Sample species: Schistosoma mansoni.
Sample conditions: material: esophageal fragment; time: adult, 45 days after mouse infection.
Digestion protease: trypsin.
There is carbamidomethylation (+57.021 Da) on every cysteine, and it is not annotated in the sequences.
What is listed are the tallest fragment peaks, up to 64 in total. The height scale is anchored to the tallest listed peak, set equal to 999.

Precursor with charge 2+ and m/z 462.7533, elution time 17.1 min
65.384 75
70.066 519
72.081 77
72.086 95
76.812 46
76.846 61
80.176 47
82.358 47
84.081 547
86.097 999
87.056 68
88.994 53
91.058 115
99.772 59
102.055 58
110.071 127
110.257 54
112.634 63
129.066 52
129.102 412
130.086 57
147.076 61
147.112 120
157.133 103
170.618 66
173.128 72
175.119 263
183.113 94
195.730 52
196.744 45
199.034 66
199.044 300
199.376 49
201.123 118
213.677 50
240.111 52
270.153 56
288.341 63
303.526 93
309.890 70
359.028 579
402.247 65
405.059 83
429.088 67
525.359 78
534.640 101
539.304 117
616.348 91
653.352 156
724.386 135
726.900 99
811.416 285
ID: LSANHNIR (confidence 99%)
Mods: none
Formula: C38H65N15O12
Calculated mass: 923.4937 Da
Intensity explained: 35%
Bond coverage: 6 of 7
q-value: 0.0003
Marked peaks: 86.097 [immonium L/I]; 87.056 [immonium N]; 110.071 [immonium H]; 173.128 [a2]; 175.119 [y1]; 183.113 [b2-H2O]; 201.123 [b2]; 270.153 [y4 2+]; 402.247 [y3]; 539.304 [y4]; 653.352 [y5]; 724.386 [y6]; 811.416 [y7]